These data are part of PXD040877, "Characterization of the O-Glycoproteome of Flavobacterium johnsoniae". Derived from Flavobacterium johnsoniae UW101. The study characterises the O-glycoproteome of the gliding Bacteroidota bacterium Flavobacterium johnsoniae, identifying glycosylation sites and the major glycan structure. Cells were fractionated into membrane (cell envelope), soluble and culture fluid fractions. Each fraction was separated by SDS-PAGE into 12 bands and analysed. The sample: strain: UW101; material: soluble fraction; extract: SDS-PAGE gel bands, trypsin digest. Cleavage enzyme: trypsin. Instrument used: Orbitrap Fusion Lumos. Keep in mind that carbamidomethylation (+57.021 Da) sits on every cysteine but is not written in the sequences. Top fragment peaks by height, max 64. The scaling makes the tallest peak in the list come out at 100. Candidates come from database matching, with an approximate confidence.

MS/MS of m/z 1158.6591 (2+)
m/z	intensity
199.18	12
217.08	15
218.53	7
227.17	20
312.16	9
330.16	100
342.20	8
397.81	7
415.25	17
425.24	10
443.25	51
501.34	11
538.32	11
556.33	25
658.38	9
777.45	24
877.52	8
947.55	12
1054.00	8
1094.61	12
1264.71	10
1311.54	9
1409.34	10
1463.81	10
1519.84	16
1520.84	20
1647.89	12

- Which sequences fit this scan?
  TDILIIGAGPTGLFAVFEAGLLK (99%)

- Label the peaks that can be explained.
  199.18: internal IL-CO; 217.08: b2; 227.17: internal IL; 312.16: b3-H2O; 330.16: b3; 342.20: internal DIL; 415.25: a4; 425.24: b4-H2O; 443.25: b4; 501.34: y5; 538.32: b5-H2O; 556.33: b5; 777.45: y7; 947.55: y9; 1094.61: y10; 1519.84: y15; 1520.84: y15 isotope

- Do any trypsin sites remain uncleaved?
  None present.

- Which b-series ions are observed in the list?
  b2, b3, b4 and b5.